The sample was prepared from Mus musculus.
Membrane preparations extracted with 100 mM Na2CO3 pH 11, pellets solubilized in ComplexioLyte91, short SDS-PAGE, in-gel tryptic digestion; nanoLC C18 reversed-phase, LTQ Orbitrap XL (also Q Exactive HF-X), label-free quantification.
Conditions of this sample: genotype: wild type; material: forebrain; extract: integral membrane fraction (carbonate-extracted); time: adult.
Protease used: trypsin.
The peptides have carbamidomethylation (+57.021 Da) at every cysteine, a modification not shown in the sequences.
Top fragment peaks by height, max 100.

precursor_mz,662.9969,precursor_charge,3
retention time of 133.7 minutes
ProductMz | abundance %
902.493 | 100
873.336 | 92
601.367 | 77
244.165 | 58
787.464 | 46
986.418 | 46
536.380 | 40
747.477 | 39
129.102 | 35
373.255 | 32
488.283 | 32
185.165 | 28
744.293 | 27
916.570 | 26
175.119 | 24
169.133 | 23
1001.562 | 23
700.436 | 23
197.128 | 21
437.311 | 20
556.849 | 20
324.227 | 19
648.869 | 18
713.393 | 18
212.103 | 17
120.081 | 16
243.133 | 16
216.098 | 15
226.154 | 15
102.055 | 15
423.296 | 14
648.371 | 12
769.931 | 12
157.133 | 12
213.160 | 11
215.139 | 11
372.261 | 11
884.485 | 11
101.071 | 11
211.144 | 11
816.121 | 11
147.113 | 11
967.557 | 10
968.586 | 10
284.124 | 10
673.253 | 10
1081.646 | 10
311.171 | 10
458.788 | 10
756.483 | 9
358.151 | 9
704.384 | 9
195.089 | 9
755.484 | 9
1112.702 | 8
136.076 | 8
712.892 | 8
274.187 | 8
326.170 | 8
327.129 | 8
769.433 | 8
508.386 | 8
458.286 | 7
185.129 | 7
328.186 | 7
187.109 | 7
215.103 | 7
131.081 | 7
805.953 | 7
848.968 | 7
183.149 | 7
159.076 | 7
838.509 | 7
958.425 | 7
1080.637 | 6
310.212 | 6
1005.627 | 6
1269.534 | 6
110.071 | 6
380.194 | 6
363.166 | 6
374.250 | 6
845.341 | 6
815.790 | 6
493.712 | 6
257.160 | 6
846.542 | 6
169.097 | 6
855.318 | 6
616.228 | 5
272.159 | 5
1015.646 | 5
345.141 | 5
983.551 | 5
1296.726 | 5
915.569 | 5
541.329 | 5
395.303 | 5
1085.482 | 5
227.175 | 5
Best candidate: GHYT[Formyl]EGAELVDSVLDVVR (85%); or something unlisted (15%)
Mods: formylation on T4
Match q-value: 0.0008
Precursor neutral mass: 1985.969 Da
Order not shown by the fragments: G1-H2, T4-G6
Peak labels: 902.493 y8 | 873.336 b8 | 601.367 y5 | 787.464 y7 | 986.418 b9 | 373.255 y3 | 488.283 y4 | 185.165 int LV-28 | 744.293 b7 | 175.119 y1 | 1001.562 y9 | 700.436 y6 | 243.133 int EL | 102.055 imm(E) | 213.160 int LV | 215.139 int EL-28 | 884.485 y8-18 | 673.253 b6 | 358.151 b3 | 195.089 b2 | 136.076 imm(Y) | 274.187 y2 | 328.186 int LVD | 187.109 int SV | 215.103 int VD | 958.425 a9 | 1269.534 b12-18 | 110.071 imm(H) | 845.341 a8 | 493.712 b9(2+) | 257.160 y2-17 | 169.097 int SV-18 | 855.318 b8-18 | 983.551 y9-18 | 1085.482 b10